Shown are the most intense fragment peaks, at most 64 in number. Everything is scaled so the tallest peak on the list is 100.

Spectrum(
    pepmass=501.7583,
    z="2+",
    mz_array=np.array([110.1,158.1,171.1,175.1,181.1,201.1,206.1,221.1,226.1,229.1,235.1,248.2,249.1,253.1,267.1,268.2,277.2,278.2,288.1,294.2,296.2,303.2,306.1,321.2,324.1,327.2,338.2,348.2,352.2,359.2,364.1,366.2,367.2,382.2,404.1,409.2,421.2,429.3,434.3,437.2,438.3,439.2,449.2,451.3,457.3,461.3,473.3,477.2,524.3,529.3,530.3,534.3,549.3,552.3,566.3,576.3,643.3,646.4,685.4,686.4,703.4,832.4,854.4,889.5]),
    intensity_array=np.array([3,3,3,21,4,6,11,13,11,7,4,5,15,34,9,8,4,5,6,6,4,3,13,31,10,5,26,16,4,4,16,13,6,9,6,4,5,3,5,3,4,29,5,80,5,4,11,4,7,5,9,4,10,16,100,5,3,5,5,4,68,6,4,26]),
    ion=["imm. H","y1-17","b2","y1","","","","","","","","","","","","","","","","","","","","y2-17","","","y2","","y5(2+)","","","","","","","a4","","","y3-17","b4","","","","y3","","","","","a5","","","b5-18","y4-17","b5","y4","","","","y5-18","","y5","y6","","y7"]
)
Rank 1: LGEHDIYR, probability 0.99
Elemental formula: C44H67N13O14; Calculated mass: 1001.4930 Da; Share of listed intensity explained: 54%; Order taken from the database: none

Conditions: Species: Sparus aurata. Sample details: material: liver (pool of three fish); time: t1 (end of 4-week cooling to 11 °C); medium: experimental feed formulation; setting: recirculating aquaculture system tanks; extract: urea/thiourea/CHAPS protein extract, filter-aided tryptic digest. The proteins underwent trypsin digestion. Acquisition was done on Q-Tof Ultima. Fragment tolerance: 0.5 m/z.